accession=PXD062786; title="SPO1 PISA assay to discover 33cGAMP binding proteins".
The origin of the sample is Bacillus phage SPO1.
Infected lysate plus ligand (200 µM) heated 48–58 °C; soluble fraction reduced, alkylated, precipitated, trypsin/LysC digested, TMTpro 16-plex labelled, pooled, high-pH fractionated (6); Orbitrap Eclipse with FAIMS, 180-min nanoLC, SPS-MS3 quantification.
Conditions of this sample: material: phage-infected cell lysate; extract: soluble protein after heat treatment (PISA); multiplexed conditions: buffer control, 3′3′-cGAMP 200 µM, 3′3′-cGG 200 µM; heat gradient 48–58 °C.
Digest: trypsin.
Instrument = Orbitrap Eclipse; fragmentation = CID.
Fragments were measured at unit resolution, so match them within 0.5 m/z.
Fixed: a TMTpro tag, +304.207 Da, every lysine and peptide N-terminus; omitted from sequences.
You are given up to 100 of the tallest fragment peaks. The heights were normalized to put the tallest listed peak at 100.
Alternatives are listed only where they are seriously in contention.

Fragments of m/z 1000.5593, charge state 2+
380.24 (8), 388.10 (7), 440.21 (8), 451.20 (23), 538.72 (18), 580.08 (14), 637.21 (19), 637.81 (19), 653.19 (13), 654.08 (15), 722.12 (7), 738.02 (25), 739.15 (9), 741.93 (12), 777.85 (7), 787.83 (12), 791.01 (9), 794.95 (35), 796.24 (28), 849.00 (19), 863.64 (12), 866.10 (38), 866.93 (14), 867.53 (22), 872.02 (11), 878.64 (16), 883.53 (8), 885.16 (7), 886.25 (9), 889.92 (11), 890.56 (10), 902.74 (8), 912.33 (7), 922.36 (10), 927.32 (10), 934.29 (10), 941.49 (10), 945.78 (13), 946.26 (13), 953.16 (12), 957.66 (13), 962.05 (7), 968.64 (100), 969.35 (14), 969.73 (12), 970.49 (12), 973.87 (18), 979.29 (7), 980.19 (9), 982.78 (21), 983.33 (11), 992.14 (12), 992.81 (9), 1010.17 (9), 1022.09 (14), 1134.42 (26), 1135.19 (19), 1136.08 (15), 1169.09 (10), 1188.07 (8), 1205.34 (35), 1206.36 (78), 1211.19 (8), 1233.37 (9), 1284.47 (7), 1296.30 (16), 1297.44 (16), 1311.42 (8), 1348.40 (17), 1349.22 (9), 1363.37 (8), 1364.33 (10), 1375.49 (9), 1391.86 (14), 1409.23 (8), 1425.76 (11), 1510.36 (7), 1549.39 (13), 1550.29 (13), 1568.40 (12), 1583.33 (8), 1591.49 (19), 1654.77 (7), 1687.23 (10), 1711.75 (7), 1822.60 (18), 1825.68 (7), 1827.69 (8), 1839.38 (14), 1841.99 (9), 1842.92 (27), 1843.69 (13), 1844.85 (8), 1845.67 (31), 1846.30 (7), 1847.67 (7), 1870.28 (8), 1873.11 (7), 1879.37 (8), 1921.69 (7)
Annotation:
451.20: y1
580.08: y2
637.21: y3
738.02: y4
866.10: y6
979.29: y7
1296.30: y10
791.01: b5
1134.42: b8
1205.34: b9
1363.37: b11
1549.39: b13
739.15: y4+i
866.93: y6+i
1297.44: y10+i
1550.29: b13+i
Proposed sequence: ASIQSTEIAGTGEK
Confidence in the match: high, 90%
Modified residues: only the fixed ones
Formula: C73[13C]14H148N18[15N]4O30
Error: -2.1 ppm
Explained intensity: 20%
Cleavages seen: 9 of 13
Order not shown by the fragments: A1-Q4, T6-E7